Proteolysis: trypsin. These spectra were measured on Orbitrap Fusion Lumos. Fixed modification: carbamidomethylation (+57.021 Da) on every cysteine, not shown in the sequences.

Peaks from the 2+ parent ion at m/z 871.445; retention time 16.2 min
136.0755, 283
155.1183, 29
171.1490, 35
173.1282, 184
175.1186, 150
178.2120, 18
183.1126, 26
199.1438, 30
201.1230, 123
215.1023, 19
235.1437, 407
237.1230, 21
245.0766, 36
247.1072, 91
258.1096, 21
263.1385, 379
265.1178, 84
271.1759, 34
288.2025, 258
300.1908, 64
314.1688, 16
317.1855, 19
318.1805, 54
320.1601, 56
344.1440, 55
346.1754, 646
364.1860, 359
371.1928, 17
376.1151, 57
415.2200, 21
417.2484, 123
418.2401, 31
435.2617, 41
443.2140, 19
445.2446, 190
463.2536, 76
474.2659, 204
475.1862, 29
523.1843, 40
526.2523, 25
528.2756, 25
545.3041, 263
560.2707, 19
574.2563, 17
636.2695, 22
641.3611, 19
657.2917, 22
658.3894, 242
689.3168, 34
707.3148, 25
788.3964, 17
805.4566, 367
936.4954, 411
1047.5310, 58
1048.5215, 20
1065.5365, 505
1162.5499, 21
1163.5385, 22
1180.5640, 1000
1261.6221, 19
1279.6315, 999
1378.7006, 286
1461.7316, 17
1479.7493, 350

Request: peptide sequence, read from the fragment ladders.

Precursor m/z 871.445, charge 2+, neutral mass 1740.875 Da.

y series, reading in from the C-terminus, initial value water plus a proton (19.018):
y1 175.1186: +156.1008 = R
y2 288.2025: +113.0839 = L/I
y3 417.2484: +129.0459 = E
y4 474.2659: +57.0175 = G
y5 545.3041: +71.0382 = A
y6 658.3894: +113.0853 = L/I
y7 805.4566: +147.0672 = F
y8 936.4954: +131.0388 = M
y9 1065.5365: +129.0411 = E
y10 1180.5640: +115.0275 = D
y11 1279.6315: +99.0675 = V
y12 1378.7006: +99.0691 = V
y13 1479.7493: +101.0487 = T
From the last y ion to the whole peptide (MH+): 262.13 = a gap consistent with V + Y

b series, read from the N-terminus, starting from a proton (1.007):
b2 263.1385: +262.1312 = a gap consistent with V + Y
b3 364.1860: +101.0475 = T
b4 463.2536: +99.0676 = V

The steps fix (262.1312 Da)TVVDEMFLAGELR, where a mass stands for residues that they leave open. L = Leu or Ile.

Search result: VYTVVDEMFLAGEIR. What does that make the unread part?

Gap 262.1312 -> VY (262.132)
Peptide mass: 1740.876 Da (calculated).

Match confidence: very high
Peak labels: 136.08 [Y immonium], 171.15 [VV-CO internal], 173.13 [TV-CO internal], 175.12 [y1], 183.11 [TV-H2O internal], 199.14 [VV internal], 201.12 [TV internal], 215.10 [VD internal], 235.14 [a2], 237.12 [YT-CO internal], 245.08 [DE internal], 247.11 [YT-H2O internal], 258.11 [AGE internal], 263.14 [b2], 265.12 [YT internal], 271.18 [y2-NH3], 288.20 [y2], 300.19 [TVV internal], 314.17 [VVD internal], 344.14 [VDE internal], 346.18 [b3-H2O], 364.19 [b3], 371.19 [LAGE internal], 376.12 [DEM internal], 415.22 [TVVD internal], 417.25 [y3], 435.26 [a4], 443.21 [VVDE internal], 445.24 [b4-H2O], 463.25 [b4], 474.27 [y4], 475.19 [VDEM internal], 523.18 [DEMF internal], 528.28 [y5-NH3], 545.30 [y5], 641.36 [y6-NH3], 658.39 [y6], 805.46 [y7], 936.50 [y8], 1047.53 [y9-H2O], 1065.54 [y9], 1162.55 [y10-H2O], 1163.54 [y10-NH3], 1180.56 [y10], 1261.62 [y11-H2O], 1279.63 [y11], 1378.70 [y12], 1461.73 [y13-H2O], 1479.75 [y13]